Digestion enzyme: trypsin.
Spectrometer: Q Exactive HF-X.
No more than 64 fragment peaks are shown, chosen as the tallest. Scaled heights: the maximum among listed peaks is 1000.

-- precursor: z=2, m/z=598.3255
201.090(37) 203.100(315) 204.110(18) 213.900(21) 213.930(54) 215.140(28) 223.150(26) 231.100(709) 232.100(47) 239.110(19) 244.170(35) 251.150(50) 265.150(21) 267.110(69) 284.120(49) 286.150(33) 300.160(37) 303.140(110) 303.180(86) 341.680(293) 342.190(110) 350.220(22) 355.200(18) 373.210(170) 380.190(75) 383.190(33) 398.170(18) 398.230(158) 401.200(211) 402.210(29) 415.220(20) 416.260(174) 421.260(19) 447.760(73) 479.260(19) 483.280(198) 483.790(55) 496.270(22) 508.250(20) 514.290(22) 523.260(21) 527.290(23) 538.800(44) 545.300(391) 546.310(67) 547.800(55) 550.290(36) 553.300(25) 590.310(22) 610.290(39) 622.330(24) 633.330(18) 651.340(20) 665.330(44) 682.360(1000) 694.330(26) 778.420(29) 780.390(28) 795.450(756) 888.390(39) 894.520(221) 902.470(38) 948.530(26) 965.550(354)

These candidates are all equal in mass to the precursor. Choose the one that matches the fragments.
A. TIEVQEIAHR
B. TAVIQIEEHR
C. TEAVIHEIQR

Answer: C

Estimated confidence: high
Interpreted peaks: 203.100 -> a2, 231.100 -> b2, 251.150 -> internal IH, 267.110 -> internal HE, 284.120 -> b3-18, 286.150 -> y2-17, 303.180 -> y2, 341.680 -> y5^2, 350.220 -> internal VIH, 373.210 -> a4, 380.190 -> internal IHE, 383.190 -> b4-18, 398.230 -> y6^2, 401.200 -> b4, 416.260 -> y3, 447.760 -> y7^2, 479.260 -> internal VIHE, 483.280 -> y8^2, 496.270 -> b5-18, 508.250 -> internal HEIQ, 514.290 -> b5, 527.290 -> y4-18, 538.800 -> y9-18^2, 545.300 -> y4, 547.800 -> y9^2, 633.330 -> b6-18, 651.340 -> b6, 665.330 -> y5-17, 682.360 -> y5, 778.420 -> y6-17, 780.390 -> b7, 795.450 -> y6, 894.520 -> y7, 948.530 -> y8-17, 965.550 -> y8